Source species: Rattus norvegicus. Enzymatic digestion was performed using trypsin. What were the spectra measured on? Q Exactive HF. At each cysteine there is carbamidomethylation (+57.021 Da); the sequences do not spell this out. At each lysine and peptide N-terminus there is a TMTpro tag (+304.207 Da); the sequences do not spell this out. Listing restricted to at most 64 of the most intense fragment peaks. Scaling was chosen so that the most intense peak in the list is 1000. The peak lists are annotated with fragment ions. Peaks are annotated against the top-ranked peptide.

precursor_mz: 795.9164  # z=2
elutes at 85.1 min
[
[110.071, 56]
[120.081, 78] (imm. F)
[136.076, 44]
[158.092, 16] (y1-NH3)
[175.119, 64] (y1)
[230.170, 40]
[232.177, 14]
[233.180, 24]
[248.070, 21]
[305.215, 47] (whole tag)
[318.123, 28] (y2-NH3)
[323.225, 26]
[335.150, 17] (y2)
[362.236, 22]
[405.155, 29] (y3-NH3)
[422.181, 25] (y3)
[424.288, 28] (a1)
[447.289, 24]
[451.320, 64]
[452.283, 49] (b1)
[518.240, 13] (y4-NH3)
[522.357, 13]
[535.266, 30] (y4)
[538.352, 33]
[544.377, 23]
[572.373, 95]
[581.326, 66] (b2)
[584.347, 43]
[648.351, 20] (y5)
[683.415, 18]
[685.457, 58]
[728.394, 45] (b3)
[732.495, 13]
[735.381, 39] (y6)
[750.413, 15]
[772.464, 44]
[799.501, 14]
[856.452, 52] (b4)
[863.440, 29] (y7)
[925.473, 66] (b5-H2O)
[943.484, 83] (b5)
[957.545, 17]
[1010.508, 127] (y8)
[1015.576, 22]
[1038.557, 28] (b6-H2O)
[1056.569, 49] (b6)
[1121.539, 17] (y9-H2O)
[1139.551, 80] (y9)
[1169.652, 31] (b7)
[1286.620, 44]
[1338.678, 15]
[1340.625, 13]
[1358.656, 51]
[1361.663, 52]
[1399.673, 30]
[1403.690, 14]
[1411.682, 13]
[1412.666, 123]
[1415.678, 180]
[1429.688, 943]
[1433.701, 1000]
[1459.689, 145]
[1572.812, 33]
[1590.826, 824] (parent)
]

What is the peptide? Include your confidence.
FEFQSLLSCR
Assignment confidence: 0.99

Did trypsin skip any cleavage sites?
No site was missed.

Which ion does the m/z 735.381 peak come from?
mz=735.381; ion=y6; description=the last 6 residues (SLLSCR), charge 1+

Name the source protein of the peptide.
Polyisoprenoid diphosphate/phosphate phosphohydrolase PLPP6 (Plpp6, Q66H88), residues 37 to 46.